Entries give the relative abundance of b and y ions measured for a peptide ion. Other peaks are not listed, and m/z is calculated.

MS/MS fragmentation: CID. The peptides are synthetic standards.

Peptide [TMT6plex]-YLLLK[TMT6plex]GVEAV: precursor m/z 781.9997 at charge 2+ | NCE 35
393.234 10 b1
506.318 10 b2
545.375 32 b5^2+
573.886 23 b6^2+
619.402 14 b3
623.420 31 b7^2+
687.942 100 b8^2+
723.460 59 b9^2+
732.486 29 b4
831.514 12 y6
944.598 11 y7
1057.682 10 y8
1089.744 2 b5
1146.765 1 b6
1170.766 10 y9
1245.833 2 b7

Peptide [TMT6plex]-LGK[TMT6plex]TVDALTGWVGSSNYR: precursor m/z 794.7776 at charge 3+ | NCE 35
338.182 1 y2
342.159 2 y6^2+
343.254 11 b1
379.270 5 b3^2+
400.276 2 b2
429.794 6 b4^2+
452.225 2 y3
479.328 9 b5^2+
484.733 1 y8^2+
513.244 3 y9^2+
536.842 100 b6^2+
539.257 7 y4
563.767 3 y10^2+
572.361 41 b7^2+
620.309 4 y11^2+
626.289 10 y5
628.903 44 b8^2+
655.828 6 y12^2+
679.426 25 b9^2+
683.311 39 y6
707.937 29 b10^2+
713.341 6 y13^2+
757.534 18 b3
762.876 53 y14^2+
782.379 26 y7
800.977 12 b11^2+
813.400 2 y15^2+
850.511 28 b12^2+
858.581 5 b4
879.022 20 b13^2+
922.538 6 b14^2+
957.650 4 b5
966.054 2 b15^2+
968.458 13 y8
992.029 2 y16^2+
1020.539 18 y17^2+
1023.075 4 b16^2+
1025.480 28 y9
1072.677 5 b6
1104.607 14 b17^2+
1126.528 23 y10
1143.714 4 b7
1239.612 4 y11
1256.798 2 b8
1310.649 27 y12
1357.846 1 b9
1414.867 2 b10
1425.676 5 y13
1524.744 1 y14
1625.792 1 y15

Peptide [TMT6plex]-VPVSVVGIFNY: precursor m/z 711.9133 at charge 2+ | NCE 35
296.124 10 y2
329.239 18 b1
426.291 8 b2
443.193 44 y3
525.360 12 b3
556.277 3 y4
612.392 20 b4
613.298 23 y5
810.529 34 b6
811.435 11 y7
867.550 30 b7
898.467 5 y8
980.634 100 b8
1094.588 12 y10
1127.703 24 b9

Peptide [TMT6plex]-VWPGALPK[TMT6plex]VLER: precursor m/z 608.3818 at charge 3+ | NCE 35
175.119 3 y1
304.162 1 y2
329.239 28 b1
417.246 2 y3
485.816 22 y6^2+
515.318 30 b2
516.314 9 y4
542.358 10 y7^2+
577.877 3 y8^2+
654.914 76 y10^2+
669.392 7 b4
703.950 15 b9^2+
740.429 25 b5
747.953 100 y11^2+
760.492 7 b10^2+
825.013 74 b11^2+
853.513 9 b6
873.572 2 y5
970.625 14 y6
1083.709 2 y7
1154.746 2 y8
1308.820 3 y10

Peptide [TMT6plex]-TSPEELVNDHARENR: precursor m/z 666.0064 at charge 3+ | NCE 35
289.162 23 y2
323.175 3 y5^2+
331.218 3 b1
391.704 70 y6^2+
418.250 9 b2
449.218 2 y7^2+
506.239 4 y8^2+
515.303 2 b3
555.774 2 y9^2+
574.306 3 y4
612.316 23 y10^2+
644.345 37 b4
645.343 100 y5
676.338 6 b10^2+
711.857 3 b11^2+
741.358 2 y12^2+
773.388 20 b5
782.402 7 y6
789.885 17 y13^2+
833.401 11 y14^2+
854.429 50 b13^2+
886.472 9 b6
897.429 3 y7
911.450 25 b14^2+
985.540 4 b7
1099.583 2 b8
1214.610 34 b9

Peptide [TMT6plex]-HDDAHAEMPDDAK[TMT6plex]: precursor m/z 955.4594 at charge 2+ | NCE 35
367.229 8 b1
376.276 13 y1
447.313 95 y2
482.256 34 b2
562.340 40 y3
568.753 2 b8^2+
597.283 100 b3
668.320 16 b4
677.367 3 y4
714.835 2 y11^2+
772.348 2 y12^2+
774.419 63 y5
805.379 30 b5
876.416 41 b6
905.460 42 y6
1005.459 37 b7
1034.503 23 y7
1105.540 34 y8
1136.499 51 b8
1242.599 25 y9
1313.636 74 y10
1348.579 35 b10
1428.663 22 y11
1463.606 65 b11
1534.643 6 b12
1543.690 7 y12

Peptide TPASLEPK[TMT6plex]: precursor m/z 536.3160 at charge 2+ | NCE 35
199.108 2 b2
270.145 4 b3
357.177 6 b4
358.231 2 y4^2+
376.276 9 y1
401.747 6 y5^2+
437.266 5 y6^2+
470.261 12 b5
473.328 100 y2
485.792 10 y7^2+
599.304 39 b6
602.371 30 y3
696.356 1 b7
715.455 12 y4
802.487 11 y5
873.524 5 y6

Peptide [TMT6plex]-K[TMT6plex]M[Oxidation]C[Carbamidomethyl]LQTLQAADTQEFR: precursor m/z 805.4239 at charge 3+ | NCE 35
322.187 30 y2
568.322 40 b5^2+
587.428 10 b1
618.846 50 b6^2+
675.388 40 b7^2+
680.336 100 y5
739.417 90 b8^2+
774.936 40 b9^2+
795.363 30 y6
866.400 50 y7
867.968 70 b11^2+
937.437 60 y8
1047.042 30 b14^2+
1065.496 50 y9
1120.576 10 b15^2+
1178.580 20 y10
1279.628 20 y11

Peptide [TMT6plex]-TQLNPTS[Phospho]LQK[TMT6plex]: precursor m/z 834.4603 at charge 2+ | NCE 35
331.218 11 b1
376.276 45 y1
459.276 24 b2
491.762 3 y6^2+
504.334 11 y2
548.784 3 y7^2+
572.361 26 b3
605.326 5 y8^2+
617.418 38 y3
669.355 10 y9^2+
686.403 100 b4
783.456 9 b5
784.417 29 y4
884.504 46 b6
885.464 13 y5
982.517 33 y6
1051.502 3 b7
1096.560 10 y7
1164.586 3 b8
1209.644 8 y8
1292.645 15 b9
1337.703 2 y9

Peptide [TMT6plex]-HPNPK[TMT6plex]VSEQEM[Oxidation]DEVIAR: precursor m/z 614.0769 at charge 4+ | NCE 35
175.119 3 y1
246.156 8 y2
289.666 24 b3^2+
294.179 3 y5^2+
338.192 3 b4^2+
344.883 23 b5^3+
351.693 18 y6^2+
359.240 20 y3
367.229 49 b1
377.906 29 b6^3+
406.917 8 b7^3+
425.210 7 y7^2+
449.931 20 b8^3+
458.309 29 y4
464.282 2 b2
489.732 5 y8^2+
492.617 24 b9^3+
516.821 18 b5^2+
535.631 71 b10^3+
553.761 20 y9^2+
566.356 44 b6^2+
578.325 35 b3
584.643 54 b11^3+
587.351 27 y5
593.643 34 y13^3+
618.282 3 y10^2+
622.986 9 b12^3+
625.994 9 y14^3+
661.798 5 y11^2+
664.009 2 y15^3+
666.000 55 b13^3+
674.393 23 b8^2+
675.378 26 b4
696.360 100 y16^3+
699.023 35 b14^3+
702.378 35 y6
711.332 3 y12^2+
736.717 18 b15^3+
738.422 31 b9^2+
760.396 12 b16^3+
802.943 29 b10^2+
849.413 21 y7
876.461 2 b11^2+
933.975 1 b12^2+
938.488 21 y14^2+
978.456 11 y8
998.496 3 b13^2+
1032.635 3 b5
1048.030 2 b14^2+
1106.515 4 y9
1140.091 1 b16^2+
1235.557 1 y10
1322.589 4 y11

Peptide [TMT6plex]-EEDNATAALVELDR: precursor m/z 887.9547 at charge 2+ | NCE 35
359.213 19 b1
403.230 11 y3
488.255 21 b2
532.273 7 y4
586.817 2 y11^2+
603.282 100 b3
631.341 10 y5
644.331 6 y12^2+
717.325 18 b4
744.425 19 y6
788.362 16 b5
815.462 14 y7
889.410 1 b6
960.447 14 b7
987.547 16 y9
1031.484 43 b8
1058.584 19 y10
1144.568 22 b9
1172.627 97 y11
1243.637 21 b10
1287.654 16 y12
1372.679 13 b11
1416.697 13 y13
1485.763 2 b12
1600.790 41 b13

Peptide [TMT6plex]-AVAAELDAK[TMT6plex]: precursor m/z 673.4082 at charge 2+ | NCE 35
301.207 22 b1
376.276 12 y1
400.276 19 b2
447.313 100 y2
471.313 28 b3
523.308 7 y8^2+
542.350 24 b4
562.340 15 y3
675.424 6 y4
784.477 13 b6
804.466 14 y5
875.504 25 y6
899.504 86 b7
946.541 21 y7
970.541 8 b8
1045.609 15 y8